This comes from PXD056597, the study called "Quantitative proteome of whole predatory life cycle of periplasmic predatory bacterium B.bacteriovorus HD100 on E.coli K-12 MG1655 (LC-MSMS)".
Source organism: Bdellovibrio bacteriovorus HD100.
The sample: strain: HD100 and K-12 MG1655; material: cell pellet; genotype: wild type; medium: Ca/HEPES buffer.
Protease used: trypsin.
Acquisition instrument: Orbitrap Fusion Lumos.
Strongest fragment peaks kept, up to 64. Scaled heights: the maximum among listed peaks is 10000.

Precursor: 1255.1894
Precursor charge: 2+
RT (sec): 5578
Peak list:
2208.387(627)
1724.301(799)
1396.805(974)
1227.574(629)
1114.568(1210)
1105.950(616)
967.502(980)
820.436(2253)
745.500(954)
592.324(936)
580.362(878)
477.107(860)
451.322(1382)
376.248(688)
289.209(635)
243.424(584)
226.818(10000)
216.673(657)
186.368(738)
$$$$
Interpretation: [TMTpro]-ASELDFFPLTVEYIEK[TMTpro]
Chance of being right: 90%
PTMs: a TMTpro tag on the N-terminus and a TMTpro tag on K16
Theoretical neutral mass: 2508.3649 Da
Precursor error: -0.3 ppm
Backbone bonds with an ion: 7 of 15
From protein: Polyribonucleotide nucleotidyltransferase (pnp, Q6MMS2)
Residues: 48-63
Protein's organism: Bdellovibrio bacteriovorus
Peak identities:
376.25 b1
451.32 y1
580.36 y2
592.32 b3
820.44 b5
967.50 b6
1114.57 b7